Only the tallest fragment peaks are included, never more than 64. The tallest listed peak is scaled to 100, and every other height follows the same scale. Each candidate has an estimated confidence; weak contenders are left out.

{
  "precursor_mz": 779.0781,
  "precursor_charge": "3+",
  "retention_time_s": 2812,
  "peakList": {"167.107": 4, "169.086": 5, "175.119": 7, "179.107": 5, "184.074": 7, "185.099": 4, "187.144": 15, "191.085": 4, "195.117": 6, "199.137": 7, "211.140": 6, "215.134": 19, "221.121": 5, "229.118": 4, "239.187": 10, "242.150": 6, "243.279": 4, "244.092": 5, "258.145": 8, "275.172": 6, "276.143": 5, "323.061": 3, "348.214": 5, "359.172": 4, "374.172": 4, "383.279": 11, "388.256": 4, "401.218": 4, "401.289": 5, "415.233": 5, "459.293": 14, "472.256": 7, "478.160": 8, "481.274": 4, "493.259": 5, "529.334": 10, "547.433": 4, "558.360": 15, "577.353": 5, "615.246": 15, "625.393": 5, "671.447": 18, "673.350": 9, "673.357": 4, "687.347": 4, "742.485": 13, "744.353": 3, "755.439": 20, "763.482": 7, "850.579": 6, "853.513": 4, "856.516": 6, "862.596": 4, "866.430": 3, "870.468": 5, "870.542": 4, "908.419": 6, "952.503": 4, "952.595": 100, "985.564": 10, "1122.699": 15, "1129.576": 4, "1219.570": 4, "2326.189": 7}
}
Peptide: MSFDEVKAVETLDQAIVALQK - 90%
Chemical formula: C103H171N25O34S | Error: -0.7 ppm | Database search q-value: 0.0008 | From protein: CREG-like beta-barrel domain-containing protein (LOC112272674, A0A2K1IXC8) | Residues whose order the peaks leave open: M1-A8, V9-L12, Q20-K21
Ions assigned:
m/z 671.447: y6
m/z 558.360: y5
m/z 459.293: y4
m/z 742.485: y7
m/z 985.564: y9
m/z 258.145: y2-NH3
m/z 275.172: y2
m/z 908.419: b8
m/z 191.085: a2
m/z 388.256: y3
m/z 853.513: y8-NH3
m/z 870.542: y8
m/z 1219.570: b11-H2O

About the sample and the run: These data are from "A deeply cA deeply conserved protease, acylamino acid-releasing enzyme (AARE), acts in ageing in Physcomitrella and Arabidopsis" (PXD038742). The sample: organism: Physcomitrella patens. The digest was prepared with trypsin. Run on Q Exactive.